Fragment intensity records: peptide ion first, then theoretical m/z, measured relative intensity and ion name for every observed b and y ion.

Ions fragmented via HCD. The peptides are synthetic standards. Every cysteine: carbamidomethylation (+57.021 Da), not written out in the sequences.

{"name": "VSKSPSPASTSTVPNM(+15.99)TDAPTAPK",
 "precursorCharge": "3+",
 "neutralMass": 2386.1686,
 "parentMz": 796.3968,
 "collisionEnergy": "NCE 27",
 "msms": [[147.113,0.76,"y1"],[187.108,1.55,"b2"],[244.166,9.86,"y2"],[315.203,3.91,"y3"],[402.235,2.97,"b4"],[416.250,0.49,"y4"],[421.224,0.82,"b9^2"],[471.748,1.52,"b10^2"],[474.229,0.65,"y9^2"],[513.303,6.13,"y5"],[515.264,1.06,"b11^2"],[531.250,2.10,"y10^2"],[565.788,3.89,"b12^2"],[579.777,100.00,"y11^2"],[584.340,7.18,"y6"],[586.320,4.62,"b6"],[615.322,5.65,"b13^2"],[629.311,5.94,"y12^2"],[663.849,0.50,"b14^2"],[699.367,3.35,"y7"],[720.870,0.31,"b15^2"],[754.409,3.15,"b8"],[794.388,1.03,"b16^2"],[800.415,6.53,"y8"],[817.391,0.32,"y16^2"],[841.441,2.25,"b9"],[901.435,1.55,"y18^2"],[902.425,1.65,"b18^2"],[937.944,0.38,"b19^2"],[942.489,2.05,"b10"],[947.450,3.20,"y9"],[993.478,1.43,"y20^2"],[1029.521,1.47,"b11"],[1036.994,0.51,"y21^2"],[1061.493,3.23,"y10"],[1130.569,5.91,"b12"],[1158.546,55.27,"y11"],[1229.637,21.67,"b13"],[1257.614,1.74,"y12"],[1358.662,0.89,"y13"],[1445.694,0.54,"y14"]]}

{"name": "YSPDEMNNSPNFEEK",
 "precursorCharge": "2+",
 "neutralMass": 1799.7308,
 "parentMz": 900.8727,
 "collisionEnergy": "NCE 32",
 "msms": [[147.113,15.94,"y1"],[251.103,15.30,"b2"],[276.155,24.35,"y2"],[405.198,19.87,"y3"],[463.182,1.82,"b4"],[552.266,17.83,"y4"],[592.225,5.23,"b5"],[605.264,0.72,"y10^2"],[666.309,8.15,"y5"],[723.265,2.65,"b6"],[727.299,0.67,"y12^2"],[763.362,100.00,"y6"],[775.825,95.02,"y13^2"],[819.341,9.08,"y14^2"],[837.308,1.51,"b7"],[850.394,51.90,"y7"],[964.437,32.32,"y8"],[1038.383,1.11,"b9"],[1078.480,48.32,"y9"],[1209.521,35.35,"y10"],[1338.563,17.90,"y11"],[1453.590,17.60,"y12"],[1550.643,14.43,"y13"],[1637.675,0.80,"y14"]]}

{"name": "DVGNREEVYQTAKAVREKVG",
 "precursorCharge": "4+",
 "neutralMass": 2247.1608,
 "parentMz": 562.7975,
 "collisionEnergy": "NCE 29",
 "msms": [[175.108,1.40,"y2"],[215.103,8.30,"b2"],[272.124,0.90,"b3"],[353.549,0.41,"y10^3"],[379.730,0.54,"y7^2"],[396.235,0.64,"y11^3"],[400.680,1.07,"b7^2"],[443.777,3.32,"y8^2"],[450.589,4.70,"y12^3"],[479.296,2.80,"y9^2"],[483.612,0.77,"y13^3"],[529.819,8.79,"y10^2"],[554.281,3.30,"b15^3"],[588.346,1.20,"y5"],[593.849,8.53,"y11^2"],[621.674,1.09,"y16^3"],[659.689,4.40,"y17^3"],[675.380,11.27,"y12^2"],[678.696,100.00,"y18^3"],[687.415,1.03,"y6"],[711.719,1.90,"y19^3"],[724.915,2.78,"y13^2"],[758.452,3.15,"y7"],[800.353,5.97,"b7"],[886.547,1.75,"y8"],[899.422,5.03,"b8"],[957.584,0.69,"y9"],[1062.485,0.72,"b9"]]}

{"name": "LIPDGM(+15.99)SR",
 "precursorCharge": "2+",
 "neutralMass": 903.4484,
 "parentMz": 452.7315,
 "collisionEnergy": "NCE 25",
 "msms": [[175.119,0.21,"y1"],[227.175,9.72,"b2"],[262.151,0.58,"y2"],[339.647,100.00,"y6^2"],[396.189,0.80,"y7^2"],[466.208,3.97,"y4"],[581.235,4.80,"y5"],[678.288,46.46,"y6"]]}

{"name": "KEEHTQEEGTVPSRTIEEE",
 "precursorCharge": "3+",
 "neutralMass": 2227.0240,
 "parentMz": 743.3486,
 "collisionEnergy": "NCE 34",
 "msms": [[148.060,24.19,"y1"],[277.103,2.96,"y2"],[441.701,6.29,"b7^2"],[480.735,8.61,"y8^2"],[506.223,4.85,"b8^2"],[524.246,8.71,"b4"],[534.733,7.30,"b9^2"],[585.257,8.37,"b10^2"],[753.353,4.94,"b6"],[855.408,3.32,"b15^2"],[863.411,5.07,"y7"],[882.395,7.51,"b7"],[960.463,100.00,"y8"],[976.471,3.87,"b17^2"],[1011.438,4.21,"b8"],[1059.532,7.60,"y9"],[1169.507,4.10,"b10"],[1217.601,5.85,"y11"]]}

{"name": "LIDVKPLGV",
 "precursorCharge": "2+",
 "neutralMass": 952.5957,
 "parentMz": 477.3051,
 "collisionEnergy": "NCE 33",
 "msms": [[118.086,42.65,"y1"],[175.108,7.80,"y2"],[227.175,24.16,"b2"],[342.202,6.43,"b3"],[385.245,100.00,"y4"],[513.340,15.42,"y5"],[612.408,15.10,"y6"],[727.435,42.92,"y7"],[840.519,9.12,"y8"]]}

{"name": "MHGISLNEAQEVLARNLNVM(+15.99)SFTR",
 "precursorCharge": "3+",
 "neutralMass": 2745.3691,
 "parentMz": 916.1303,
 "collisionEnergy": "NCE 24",
 "msms": [[175.119,2.25,"y1"],[269.107,80.76,"b2"],[326.128,23.07,"b3"],[439.212,22.95,"b4"],[526.244,3.97,"b5"],[639.328,6.49,"b6"],[719.385,2.22,"y12^2"],[753.371,3.30,"b7"],[768.919,4.65,"y13^2"],[882.414,2.89,"b8"],[932.989,5.62,"y16^2"],[938.989,1.69,"b17^2"],[997.510,6.51,"y17^2"],[1045.544,2.58,"b19^2"],[1054.531,14.06,"y18^2"],[1111.073,13.72,"y19^2"],[1154.589,52.93,"y20^2"],[1211.131,10.17,"y21^2"],[1239.642,100.00,"y22^2"]]}

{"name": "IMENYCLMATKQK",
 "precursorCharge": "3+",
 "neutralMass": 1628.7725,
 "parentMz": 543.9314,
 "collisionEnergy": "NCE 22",
 "msms": [[147.113,0.89,"y1"],[245.132,11.54,"b2"],[275.171,0.33,"y2"],[288.179,0.22,"y5^2"],[353.699,0.91,"y6^2"],[374.174,1.67,"b3"],[403.266,0.24,"y3"],[410.241,0.38,"y7^2"],[488.217,0.36,"b4"],[490.257,0.91,"y8^2"],[504.314,1.30,"y4"],[571.788,3.22,"y9^2"],[575.351,2.88,"y5"],[628.810,9.66,"y10^2"],[651.281,0.28,"b5"],[693.331,100.00,"y11^2"],[706.392,3.12,"y6"],[758.852,61.72,"y12^2"],[811.311,1.25,"b6"],[819.476,1.30,"y7"],[924.395,0.97,"b7"],[979.506,0.68,"y8"]]}